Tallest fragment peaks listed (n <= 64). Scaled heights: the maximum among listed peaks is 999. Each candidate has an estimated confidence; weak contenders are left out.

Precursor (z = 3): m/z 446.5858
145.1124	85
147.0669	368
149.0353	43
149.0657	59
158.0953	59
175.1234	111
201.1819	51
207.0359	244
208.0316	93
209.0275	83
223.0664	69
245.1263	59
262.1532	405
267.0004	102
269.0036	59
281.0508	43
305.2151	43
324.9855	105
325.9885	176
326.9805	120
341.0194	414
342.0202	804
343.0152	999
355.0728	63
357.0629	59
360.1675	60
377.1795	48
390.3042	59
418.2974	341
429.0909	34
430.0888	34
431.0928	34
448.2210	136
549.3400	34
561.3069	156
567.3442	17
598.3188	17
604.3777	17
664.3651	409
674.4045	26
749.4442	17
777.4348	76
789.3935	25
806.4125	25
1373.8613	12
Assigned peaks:
y2 262.1532
y3 377.1795
y4 448.2210
y5 561.3069
b1 418.2974
b2 549.3400
b3 664.3651
b4 777.4348
y1-NH3 158.0953
y2-NH3 245.1263
a1 390.3042
tag ion 305.2151
Proposed sequence: [iTRAQ8plex]-LMDLLADSR
Est. probability: 99%
Modifications: an iTRAQ 8-plex tag on the N-terminus | Chemical formula: C50[13C]7H100N15[15N]O18S | Mass error: +2.1 ppm | Intensity explained: 29% | Backbone bonds with an ion: 7 of 8 | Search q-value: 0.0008 | Precursor neutral mass: 1336.736 Da

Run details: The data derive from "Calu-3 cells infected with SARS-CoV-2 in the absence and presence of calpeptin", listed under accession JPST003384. Derived from Homo sapiens. Conditions of this sample: strain: Calu-3; material: cells. The proteins underwent trypsin digestion. Source instrument: TripleTOF 5600.